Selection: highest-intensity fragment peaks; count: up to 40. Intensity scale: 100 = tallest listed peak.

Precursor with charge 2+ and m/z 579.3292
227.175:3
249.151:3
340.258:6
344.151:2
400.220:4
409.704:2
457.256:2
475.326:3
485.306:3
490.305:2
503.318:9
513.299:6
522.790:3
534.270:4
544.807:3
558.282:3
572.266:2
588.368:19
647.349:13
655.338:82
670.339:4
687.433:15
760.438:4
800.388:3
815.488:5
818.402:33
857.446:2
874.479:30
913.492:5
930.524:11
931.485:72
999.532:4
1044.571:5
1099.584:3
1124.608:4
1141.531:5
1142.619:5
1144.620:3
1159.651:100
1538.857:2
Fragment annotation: b2 (227.175) | b3 (340.258) | y3 (344.151) | y6 2+ (409.704) | a4 (475.326) | b4-H2O (485.306) | b4 (503.318) | y8 2+ (522.790) | y4 (558.282) | y5 (655.338) | y6-H2O (800.388) | y6 (818.402) | y7 (931.485) | y8 (1044.571)
Best candidate: LLLYPK(hib)STH, 0.90
Modifications: hydroxyisobutyrylation on K6; Formula: C55H88N12O15; Precursor error: -4.6 ppm; Protein: Acylamino-acid-releasing enzyme (Apeh, Q8R146); Residues: 699-707; Neutral mass: 1156.644 Da; Specificity: one end was not made by the enzyme; Order taken from the database: S7-H9

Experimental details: The sample under study is from Mus musculus. Sample conditions: material: kidney. Digest: trypsin. Instrument: timsTOF Pro. The peak lists were processed by MaxQuant, which moves fragments of known charge to their 1+ m/z.